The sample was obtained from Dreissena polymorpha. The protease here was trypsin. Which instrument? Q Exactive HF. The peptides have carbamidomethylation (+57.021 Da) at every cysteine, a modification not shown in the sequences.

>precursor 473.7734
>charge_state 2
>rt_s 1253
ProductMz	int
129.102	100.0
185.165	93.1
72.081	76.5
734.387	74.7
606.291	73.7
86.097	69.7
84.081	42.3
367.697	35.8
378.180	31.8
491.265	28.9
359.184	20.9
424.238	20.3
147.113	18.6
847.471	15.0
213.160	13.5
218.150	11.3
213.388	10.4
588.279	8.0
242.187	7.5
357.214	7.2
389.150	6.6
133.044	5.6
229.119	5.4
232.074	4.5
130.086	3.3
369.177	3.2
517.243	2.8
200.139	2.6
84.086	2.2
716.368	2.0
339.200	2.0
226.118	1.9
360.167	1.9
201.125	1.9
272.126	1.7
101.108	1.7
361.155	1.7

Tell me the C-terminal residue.
Lysine, written K.

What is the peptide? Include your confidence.
- VLKDICAK | almost certain

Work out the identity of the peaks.
72.081 → immonium V
84.081 → immonium K-NH3
86.097 → immonium L/I
101.108 → immonium K
129.102 → y1-H2O
130.086 → y1-NH3
133.044 → immonium C(cam)
147.113 → y1
185.165 → a2
200.139 → y2-H2O
201.125 → y2-NH3
213.160 → b2
218.150 → y2
229.119 → int. DI
232.074 → int. CA
242.187 → int. LK
357.214 → int. LKD
359.184 → y6-NH3 2+
361.155 → y3-NH3
367.697 → y6 2+
378.180 → y3
389.150 → int. DIC
424.238 → y7 2+
491.265 → y4
517.243 → int. KDIC
588.279 → y5-H2O
606.291 → y5
734.387 → y6
847.471 → y7

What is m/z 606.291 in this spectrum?
The ion observed at m/z 606.291 is y5. It represents the last 5 residues (DICAK), charge 1+.

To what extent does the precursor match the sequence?
m/z (calc) = 473.7731; error = +0.5 ppm.

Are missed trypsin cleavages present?
Count: 1. Location: after K3.